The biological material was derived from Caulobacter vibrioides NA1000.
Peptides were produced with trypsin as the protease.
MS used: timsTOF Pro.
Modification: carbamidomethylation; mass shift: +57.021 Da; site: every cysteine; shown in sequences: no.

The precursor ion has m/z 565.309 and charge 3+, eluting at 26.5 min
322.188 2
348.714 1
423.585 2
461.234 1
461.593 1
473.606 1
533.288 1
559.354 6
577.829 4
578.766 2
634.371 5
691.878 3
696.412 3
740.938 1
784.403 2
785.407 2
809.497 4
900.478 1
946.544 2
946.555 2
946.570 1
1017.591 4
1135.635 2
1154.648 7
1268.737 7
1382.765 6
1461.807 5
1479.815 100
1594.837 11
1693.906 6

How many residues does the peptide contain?
Number of residues: 15.

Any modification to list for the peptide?
No.

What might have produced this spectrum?
VDPDLHAHLHGLITR - confident, 99%

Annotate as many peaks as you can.
559.35 [y5+], 696.41 [y6+], 348.71 [y6++], 809.50 [y7+], 946.56 [y8+], 1017.59 [y9+], 1154.65 [y10+], 577.83 [y10++], 634.37 [y11++], 1382.77 [y12+], 691.88 [y12++], 461.59 [y12+++], 1479.82 [y13+], 1594.84 [y14+], 1461.81 [y13-H2O+], 1693.91 [p+], 322.19 [internal LHA]